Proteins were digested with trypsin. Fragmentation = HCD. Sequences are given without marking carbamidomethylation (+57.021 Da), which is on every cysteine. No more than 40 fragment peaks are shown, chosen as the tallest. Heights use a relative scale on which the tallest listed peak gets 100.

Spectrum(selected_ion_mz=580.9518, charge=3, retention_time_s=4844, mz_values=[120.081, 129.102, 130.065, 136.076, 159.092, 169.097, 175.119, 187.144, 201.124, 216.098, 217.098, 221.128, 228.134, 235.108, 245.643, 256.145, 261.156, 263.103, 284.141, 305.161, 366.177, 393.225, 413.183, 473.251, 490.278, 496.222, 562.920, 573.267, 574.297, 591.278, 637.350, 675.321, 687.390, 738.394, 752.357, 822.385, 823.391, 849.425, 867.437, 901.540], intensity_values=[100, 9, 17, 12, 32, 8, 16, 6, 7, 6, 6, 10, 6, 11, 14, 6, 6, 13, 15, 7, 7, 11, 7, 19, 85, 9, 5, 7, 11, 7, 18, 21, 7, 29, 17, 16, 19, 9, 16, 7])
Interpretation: FDLNTPWETFPAFR (confident, 99%)
Elemental formula: C84H113N19O22 | Theoretical neutral mass: 1739.8308 Da | Bonds covered: 8 of 13 | Measured neutral mass: 1739.834 Da
Ions assigned: 120.081 imm. F, 159.092 imm. W, 169.097 internal PA, 175.119 y1, 216.098 internal NT, 228.134 internal LN, 235.108 a2, 245.643 y4++, 256.145 internal PW-CO, 263.103 b2, 284.141 internal PW, 305.161 y2-NH3, 393.225 y3, 413.183 internal PWE, 473.251 y4-NH3, 490.278 y4, 573.267 b5-H2O, 591.278 b5, 637.350 y5, 738.394 y6, 849.425 y7-H2O, 867.437 y7